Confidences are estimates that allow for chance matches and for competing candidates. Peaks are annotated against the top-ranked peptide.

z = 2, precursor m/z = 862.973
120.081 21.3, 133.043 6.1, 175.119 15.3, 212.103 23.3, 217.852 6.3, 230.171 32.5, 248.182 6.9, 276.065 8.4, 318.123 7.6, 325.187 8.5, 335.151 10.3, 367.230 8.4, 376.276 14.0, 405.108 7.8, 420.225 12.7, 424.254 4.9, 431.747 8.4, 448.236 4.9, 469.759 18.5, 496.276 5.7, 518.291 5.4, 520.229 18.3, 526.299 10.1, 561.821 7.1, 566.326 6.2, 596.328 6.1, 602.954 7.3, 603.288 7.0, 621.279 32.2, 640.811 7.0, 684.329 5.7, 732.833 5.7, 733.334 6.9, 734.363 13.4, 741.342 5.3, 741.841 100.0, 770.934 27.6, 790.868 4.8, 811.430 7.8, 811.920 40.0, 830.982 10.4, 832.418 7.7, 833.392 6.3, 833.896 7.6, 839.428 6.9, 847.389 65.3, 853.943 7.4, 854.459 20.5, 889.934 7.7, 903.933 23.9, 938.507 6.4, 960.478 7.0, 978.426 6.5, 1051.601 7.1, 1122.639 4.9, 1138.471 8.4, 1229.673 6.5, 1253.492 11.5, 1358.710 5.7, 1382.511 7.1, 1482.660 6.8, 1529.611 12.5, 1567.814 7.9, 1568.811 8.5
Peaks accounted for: y1 +R = 175.119 | y2 +C(cam) = 335.151 | y3 +I = 448.236 | y10 = 1229.673 | y11 +E = 1358.710 | b1 +(tmt)-H = 367.230 | b2 +E = 496.276 | b7 2+ = 518.291 | y2-NH3 = 318.123 | b8-NH3 2+ = 566.326 | p-NH3 2+ = 854.459 | imm C(cam) = 133.043 | cleaved tag = 230.171
Assignment: (tmt)-HENVVNLIEIC(cam)R
Posterior probability: 90%
Formula: C71[13C]4H126N21[15N]O22S
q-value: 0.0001
From protein: Cyclin-dependent kinase 9 (Cdk9, Q641Z4)
Residues: 75-86
Observed mass: 1723.931 Da
Another precursor seems to contribute: (tmt)-K(tmt)C(cam)DC(cam)SGNSDPNLIFEDC(cam)DEITGQC(cam)R/4 at m/z 862.89, with y4 = 520.229 | y5 = 621.279 | y6 = 734.363 | y9 = 1138.471 | y10 = 1253.492 | y12 = 1529.611

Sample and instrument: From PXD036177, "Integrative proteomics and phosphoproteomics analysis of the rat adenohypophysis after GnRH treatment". Taxon: Rattus norvegicus. Experimental condition: material: adenohypophysis; multiplexed conditions: negative control and GnRH (gonadorelin) treated. Digestion was done with trypsin. Measured on Q Exactive HF (HCD).